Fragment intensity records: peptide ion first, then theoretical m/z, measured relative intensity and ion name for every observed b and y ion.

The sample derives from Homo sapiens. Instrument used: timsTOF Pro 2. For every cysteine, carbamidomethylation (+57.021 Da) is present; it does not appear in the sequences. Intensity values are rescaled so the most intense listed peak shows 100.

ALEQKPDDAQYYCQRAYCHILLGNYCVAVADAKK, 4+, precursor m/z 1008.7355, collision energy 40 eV
```
- 346.24 (68) y3
- 442.23 (39) b4
- 532.31 (62) y5
- 570.32 (65) b5
- 702.41 (84) y7
- 801.48 (68) y8
- 1124.58 (60) y10
- 1295.64 (100) y12
- 1625.77 (36) y27(2+)
```

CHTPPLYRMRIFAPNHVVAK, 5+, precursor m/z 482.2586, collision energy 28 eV
```
- 298.10 (77) b2
- 317.22 (67) y3
- 399.14 (32) b3
- 416.29 (59) y4
- 491.78 (31) y9(2+)
- 496.20 (64) b4
- 548.32 (57) y10(2+)
- 553.35 (39) y5
- 667.39 (26) y6
- 764.44 (26) y7
- 822.42 (77) b13(2+)
- 869.40 (64) b7
- 927.97 (100) b15(2+)
- 982.55 (47) y9
- 1538.87 (5) y13
```

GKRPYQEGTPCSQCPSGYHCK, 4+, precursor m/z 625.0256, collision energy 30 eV
```
- 307.14 (68) y2
- 509.26 (60) b9(2+)
- 557.79 (100) b10(2+)
- 730.40 (40) b6
- 740.79 (75) y12(2+)
- 745.35 (63) b13(2+)
- 848.37 (36) y7
- 916.46 (33) b8
- 1008.40 (53) y8
- 1017.51 (27) b9
- 1383.52 (24) y11
```

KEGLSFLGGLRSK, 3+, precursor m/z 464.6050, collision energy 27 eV
```
- 258.14 (91) b2
- 428.25 (69) b4
- 503.33 (30) y4
- 515.28 (70) b5
- 560.35 (89) y5
- 567.84 (68) y11(2+)
- 617.37 (65) y6
- 662.35 (74) b6
- 730.46 (100) y7
- 832.46 (62) b8
- 877.53 (41) y8
```